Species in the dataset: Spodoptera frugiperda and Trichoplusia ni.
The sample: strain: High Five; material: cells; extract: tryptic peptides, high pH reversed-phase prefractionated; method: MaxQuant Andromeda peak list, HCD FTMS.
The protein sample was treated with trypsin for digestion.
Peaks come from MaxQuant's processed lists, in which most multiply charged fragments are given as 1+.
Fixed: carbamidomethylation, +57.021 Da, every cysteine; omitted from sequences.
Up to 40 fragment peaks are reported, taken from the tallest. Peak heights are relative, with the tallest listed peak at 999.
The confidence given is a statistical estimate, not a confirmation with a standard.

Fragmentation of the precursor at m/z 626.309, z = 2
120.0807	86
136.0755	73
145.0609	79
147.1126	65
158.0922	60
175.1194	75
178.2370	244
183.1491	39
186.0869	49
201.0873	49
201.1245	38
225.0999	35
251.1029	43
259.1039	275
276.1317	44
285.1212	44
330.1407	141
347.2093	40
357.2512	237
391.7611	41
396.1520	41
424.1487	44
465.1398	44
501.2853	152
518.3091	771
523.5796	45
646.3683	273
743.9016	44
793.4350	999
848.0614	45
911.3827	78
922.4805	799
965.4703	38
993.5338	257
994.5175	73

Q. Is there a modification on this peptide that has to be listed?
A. The answer is no.

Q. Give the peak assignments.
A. 175.1194 = y1; 518.3091 = y4; 646.3683 = y5; 793.4350 = y6; 922.4805 = y7; 145.0609 = b2; 259.1039 = b3; 330.1407 = b4; 158.0922 = y1-NH3; 501.2853 = y4-NH3; 186.0869 = internal NA; 201.0873 = internal AE; 120.0807 = imm(F)

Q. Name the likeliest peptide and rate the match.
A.
- SGNAEFQPFVR - very strong, 99%

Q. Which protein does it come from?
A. Glycine--tRNA ligase (LOC118263057, A0A9R0CVK4, Spodoptera frugiperda), residues 617 to 627; number of other genes with the same peptide: 2.